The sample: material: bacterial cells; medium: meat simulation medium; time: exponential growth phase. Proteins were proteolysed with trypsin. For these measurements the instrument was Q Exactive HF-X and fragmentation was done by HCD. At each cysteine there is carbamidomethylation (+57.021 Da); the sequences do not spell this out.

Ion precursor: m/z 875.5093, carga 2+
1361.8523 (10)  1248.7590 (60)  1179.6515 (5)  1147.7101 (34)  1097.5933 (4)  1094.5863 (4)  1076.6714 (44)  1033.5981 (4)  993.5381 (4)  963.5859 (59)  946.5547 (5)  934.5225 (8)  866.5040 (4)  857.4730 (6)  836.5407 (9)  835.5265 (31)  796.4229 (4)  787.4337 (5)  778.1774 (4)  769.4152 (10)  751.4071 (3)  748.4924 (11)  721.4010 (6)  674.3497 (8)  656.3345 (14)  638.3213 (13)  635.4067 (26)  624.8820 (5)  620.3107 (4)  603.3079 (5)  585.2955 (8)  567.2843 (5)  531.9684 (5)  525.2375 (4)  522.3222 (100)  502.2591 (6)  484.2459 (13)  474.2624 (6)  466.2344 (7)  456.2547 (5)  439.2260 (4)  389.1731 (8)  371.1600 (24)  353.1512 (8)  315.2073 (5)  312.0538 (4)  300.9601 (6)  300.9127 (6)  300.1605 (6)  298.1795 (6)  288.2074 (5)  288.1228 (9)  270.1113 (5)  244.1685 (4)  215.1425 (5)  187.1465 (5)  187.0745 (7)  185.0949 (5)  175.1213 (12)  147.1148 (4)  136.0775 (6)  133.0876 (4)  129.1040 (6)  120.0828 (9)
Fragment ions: y(4) at 522.3222; y(11) at 1248.7590; y(8) at 963.5859; y(9) at 1076.6714; y(10) at 1147.7101; y(7) at 835.5265; y(5) at 635.4067; b(4)-H2O at 371.1600; b(7)-H2O at 656.3345; b(5)-H2O at 484.2459; y(1) at 175.1213; y(6) at 748.4924; b(8)-H2O at 769.4152; y(12) at 1361.8523; b(3) at 288.1228; b(7) at 674.3497; b(6)-H2O at 585.2955; b(4) at 389.1731; b(2) at 187.0745; a(5) at 474.2624; b(5) at 502.2591; int(TL) at 215.1425; b(6) at 603.3079; b(8) at 787.4337; y(8)-NH3 at 946.5547; y(11)^2 at 624.8820; b(3)-H2O at 270.1113; int(TL-CO) at 187.1465; y(2) at 288.2074; precursor-H2O^2 at 866.5040; b(11)-H2O at 1097.5933
Putative peptide: GETTLTAIQSLLPHLR
Confidence: 99%
PTMs: none | Theoretical neutral mass: 1748.9785 Da | Mass error: +14.6 ppm | Backbone bonds with an ion: 13 of 15 | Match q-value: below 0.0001 | Protein match: 16S rRNA (Cytosine(1402)-N(4))-methyltransferase (mraW, A0A5F0MH41) | Protein positions: 114-129 | Species: Carnobacterium divergens | Neutral mass: 1749.004 Da